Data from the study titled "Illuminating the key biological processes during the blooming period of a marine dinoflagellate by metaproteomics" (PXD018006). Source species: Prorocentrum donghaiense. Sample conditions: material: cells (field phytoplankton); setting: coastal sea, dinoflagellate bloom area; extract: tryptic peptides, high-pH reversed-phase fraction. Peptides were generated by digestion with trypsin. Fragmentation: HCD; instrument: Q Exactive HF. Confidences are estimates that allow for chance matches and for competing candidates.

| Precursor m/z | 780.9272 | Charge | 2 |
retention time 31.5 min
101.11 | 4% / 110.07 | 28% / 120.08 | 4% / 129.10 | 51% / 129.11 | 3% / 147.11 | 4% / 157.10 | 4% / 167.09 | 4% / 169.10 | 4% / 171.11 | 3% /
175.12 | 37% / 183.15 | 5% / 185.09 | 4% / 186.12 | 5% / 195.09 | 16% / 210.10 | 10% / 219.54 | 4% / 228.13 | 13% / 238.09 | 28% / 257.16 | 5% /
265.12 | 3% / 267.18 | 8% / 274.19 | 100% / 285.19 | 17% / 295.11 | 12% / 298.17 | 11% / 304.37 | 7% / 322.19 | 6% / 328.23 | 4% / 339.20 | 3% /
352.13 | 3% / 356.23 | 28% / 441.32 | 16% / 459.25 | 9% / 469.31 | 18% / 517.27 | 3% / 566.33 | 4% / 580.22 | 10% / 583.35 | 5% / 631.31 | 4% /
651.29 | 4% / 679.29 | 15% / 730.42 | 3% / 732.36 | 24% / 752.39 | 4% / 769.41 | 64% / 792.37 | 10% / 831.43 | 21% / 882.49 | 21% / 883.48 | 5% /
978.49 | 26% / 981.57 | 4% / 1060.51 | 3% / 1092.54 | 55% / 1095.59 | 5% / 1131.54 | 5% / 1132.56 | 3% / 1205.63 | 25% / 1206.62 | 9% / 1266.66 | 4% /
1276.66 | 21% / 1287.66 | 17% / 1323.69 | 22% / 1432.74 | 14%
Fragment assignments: 175.12 is y1 +R | 274.19 is y2 +V | 517.27 is y4 +QD | 631.31 is y5 +N | 732.36 is y6 +T | 831.43 is y7 +V | 978.49 is y8 +F | 1092.54 is y9 +N | 1205.63 is y10 +I | 1276.66 is y11 +A | 1432.74 is y13 +GV | 186.12 is b2 +KG | 285.19 is b3 +V | 356.23 is b4 +A | 469.31 is b5 +I | 583.35 is b6 +N | 730.42 is b7 +F | 1287.66 is b12 | 257.16 is y2-NH3 | 169.10 is b2-NH3 | 267.18 is b3-H2O | 339.20 is b4-NH3 | 566.33 is b6-NH3 | 101.11 is a1 | 328.23 is a4 | 441.32 is a5 | 129.10 is internal GV-CO | 157.10 is internal GV | 171.11 is internal VA | 228.13 is internal IN | 120.08 is F immonium | 129.11 is R immonium
Best match: KGVAINFVTNQDVR
Conf.: 99%
Chemical formula: C68H113N21O21 | Theoretical neutral mass: 1559.8420 Da | Intensity explained: 62% | Backbone bonds with an ion: 12 of 13 | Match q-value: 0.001 | Residues whose order the peaks leave open: Q11-D12